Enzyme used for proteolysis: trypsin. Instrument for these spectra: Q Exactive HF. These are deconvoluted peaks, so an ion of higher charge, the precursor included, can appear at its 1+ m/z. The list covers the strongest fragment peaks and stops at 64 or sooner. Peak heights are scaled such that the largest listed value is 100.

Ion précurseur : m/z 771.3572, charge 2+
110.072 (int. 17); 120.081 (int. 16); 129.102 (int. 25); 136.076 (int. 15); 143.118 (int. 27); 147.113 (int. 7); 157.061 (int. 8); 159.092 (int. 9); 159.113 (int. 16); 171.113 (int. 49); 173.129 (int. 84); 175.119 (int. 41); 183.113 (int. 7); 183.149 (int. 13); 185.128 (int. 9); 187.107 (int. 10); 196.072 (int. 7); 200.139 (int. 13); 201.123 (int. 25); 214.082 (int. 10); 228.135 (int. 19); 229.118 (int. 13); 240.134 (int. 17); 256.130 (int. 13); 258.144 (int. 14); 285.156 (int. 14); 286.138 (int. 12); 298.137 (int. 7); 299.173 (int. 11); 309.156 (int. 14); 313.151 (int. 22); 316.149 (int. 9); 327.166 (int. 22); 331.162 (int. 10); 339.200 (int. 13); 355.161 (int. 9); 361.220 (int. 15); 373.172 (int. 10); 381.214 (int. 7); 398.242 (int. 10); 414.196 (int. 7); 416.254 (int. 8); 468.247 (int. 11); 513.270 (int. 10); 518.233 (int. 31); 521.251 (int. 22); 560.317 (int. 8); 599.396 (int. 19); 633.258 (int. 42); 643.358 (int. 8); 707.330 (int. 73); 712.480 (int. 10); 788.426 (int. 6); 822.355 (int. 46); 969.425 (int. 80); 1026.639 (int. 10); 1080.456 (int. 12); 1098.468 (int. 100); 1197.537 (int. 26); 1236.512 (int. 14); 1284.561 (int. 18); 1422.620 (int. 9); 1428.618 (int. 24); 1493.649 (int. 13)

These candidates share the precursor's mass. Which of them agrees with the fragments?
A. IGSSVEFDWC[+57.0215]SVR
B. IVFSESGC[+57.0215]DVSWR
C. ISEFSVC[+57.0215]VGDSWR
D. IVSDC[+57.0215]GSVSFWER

A; IGSSVEFDWC[+57.0215]SVR. Compare the matched b and y ions: 12 for A, 3 for B, 3 for C and 2 for D.

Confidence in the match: almost certain
Labelled peaks: 175.12 y1, 361.22 y3, 521.25 y4, 707.33 y5, 822.36 y6, 969.43 y7, 1098.47 y8, 1197.54 y9, 1284.56 y10, 1428.62 y12, 171.11 b2, 258.14 b3, 1080.46 y8-H2O, 240.13 b3-H2O, 327.17 b4-H2O, 143.12 a2, 159.11 internal SV-CO, 187.11 internal SV, 201.12 internal VE-CO, 229.12 internal VE, 298.14 internal SVE-H2O, 316.15 internal SVE, 331.16 internal GSSV, 120.08 immonium F, 159.09 immonium W